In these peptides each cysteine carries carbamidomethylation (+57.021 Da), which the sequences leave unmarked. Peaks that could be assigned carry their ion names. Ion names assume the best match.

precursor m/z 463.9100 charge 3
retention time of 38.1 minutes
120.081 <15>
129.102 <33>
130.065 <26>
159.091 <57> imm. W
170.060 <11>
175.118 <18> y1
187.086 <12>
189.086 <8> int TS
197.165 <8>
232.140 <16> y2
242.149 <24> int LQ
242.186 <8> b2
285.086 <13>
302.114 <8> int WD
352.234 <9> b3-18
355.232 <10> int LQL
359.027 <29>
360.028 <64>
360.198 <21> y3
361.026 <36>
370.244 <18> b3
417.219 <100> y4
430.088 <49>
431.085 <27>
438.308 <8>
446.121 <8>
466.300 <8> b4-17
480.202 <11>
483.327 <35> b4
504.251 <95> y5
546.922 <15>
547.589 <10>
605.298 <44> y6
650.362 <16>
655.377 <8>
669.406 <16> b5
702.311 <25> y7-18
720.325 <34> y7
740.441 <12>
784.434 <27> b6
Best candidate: KLQLWDTSGQGR selected as M+1 (fairly high)
Elemental formula: C60H97N19O19
Protein: Ras-related protein Rab-40B (RAB40B, Q12829)
Residues: 64-75
Taxon: Homo sapiens

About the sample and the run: The sample analysed here came from Homo sapiens. These are HCD spectra.